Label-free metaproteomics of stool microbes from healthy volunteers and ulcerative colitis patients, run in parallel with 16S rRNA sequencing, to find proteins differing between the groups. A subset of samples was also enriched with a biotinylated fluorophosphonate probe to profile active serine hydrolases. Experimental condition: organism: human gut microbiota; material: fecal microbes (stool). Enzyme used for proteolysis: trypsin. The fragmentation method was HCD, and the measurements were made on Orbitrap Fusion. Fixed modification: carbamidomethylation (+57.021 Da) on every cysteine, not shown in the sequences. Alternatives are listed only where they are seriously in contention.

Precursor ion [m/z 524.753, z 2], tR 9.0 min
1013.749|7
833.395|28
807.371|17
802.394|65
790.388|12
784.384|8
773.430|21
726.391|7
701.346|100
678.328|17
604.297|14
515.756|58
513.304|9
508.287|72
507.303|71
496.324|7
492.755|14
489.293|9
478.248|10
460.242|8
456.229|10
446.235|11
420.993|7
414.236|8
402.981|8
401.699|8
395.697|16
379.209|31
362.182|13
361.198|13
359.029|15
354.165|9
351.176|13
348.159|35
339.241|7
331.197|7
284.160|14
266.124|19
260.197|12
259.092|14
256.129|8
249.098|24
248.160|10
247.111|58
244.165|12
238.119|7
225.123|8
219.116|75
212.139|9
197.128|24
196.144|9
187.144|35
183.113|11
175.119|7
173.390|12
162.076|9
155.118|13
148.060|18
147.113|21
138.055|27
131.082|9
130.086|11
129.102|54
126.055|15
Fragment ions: 129.102 -> y1-H2O | 130.086 -> y1-NH3 | 147.113 -> y1 | 183.113 -> b2-CH4SO | 219.116 -> a2 | 238.119 -> internal TPG-H2O | 244.165 -> y2 | 247.111 -> b2 | 256.129 -> internal TPG | 284.160 -> b3-CH4SO | 331.197 -> y3 | 348.159 -> b3 | 351.176 -> y7 2+ | 401.699 -> y8 2+ | 460.242 -> y4 | 492.755 -> precursor-CH4SO 2+ | 604.297 -> y6 | 701.346 -> y7 | 784.384 -> y8-H2O | 802.394 -> y8
Rank 1: M[Oxidation]VTPGSESPK (prob. 99%)
Modified residues: oxidation on M1
Share of listed intensity explained: 42%
Observed mass: 1047.491 Da